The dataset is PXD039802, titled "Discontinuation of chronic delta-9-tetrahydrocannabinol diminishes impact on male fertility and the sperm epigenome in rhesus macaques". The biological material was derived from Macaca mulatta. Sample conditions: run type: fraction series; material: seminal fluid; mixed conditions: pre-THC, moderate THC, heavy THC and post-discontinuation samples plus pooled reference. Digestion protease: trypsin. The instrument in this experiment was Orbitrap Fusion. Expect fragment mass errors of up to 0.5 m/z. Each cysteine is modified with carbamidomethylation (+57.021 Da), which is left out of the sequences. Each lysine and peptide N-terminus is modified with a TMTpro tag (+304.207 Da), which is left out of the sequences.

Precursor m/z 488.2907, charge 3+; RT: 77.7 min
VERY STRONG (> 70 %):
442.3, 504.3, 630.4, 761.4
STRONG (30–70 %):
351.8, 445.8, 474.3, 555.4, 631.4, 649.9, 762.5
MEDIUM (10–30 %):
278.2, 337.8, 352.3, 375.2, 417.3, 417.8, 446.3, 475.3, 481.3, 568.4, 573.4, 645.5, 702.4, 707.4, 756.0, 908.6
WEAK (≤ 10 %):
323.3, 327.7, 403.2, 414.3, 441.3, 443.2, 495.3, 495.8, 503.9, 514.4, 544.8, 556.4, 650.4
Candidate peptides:
1) HLFMGVVSLR (99%)
Modifications: only the fixed ones; Matched intensity: 67%; Measured neutral mass: 1461.850 Da; Residues the ladder does not order: S8-R10
Labelled peaks:
278.2: b2 2+ or y5-H2O 2+
351.8: b3 2+
375.2: y3
414.3: a1
417.3: b4 2+
442.3: b1
443.2: b1 isotope
445.8: b5 2+
474.3: y4
475.3: y4 isotope
495.3: b6 2+
544.8: b7 2+
555.4: b2
556.4: b2 isotope
573.4: y5
630.4: y6
631.4: y6 isotope
702.4: b3
761.4: y7
762.5: y7 isotope
908.6: y8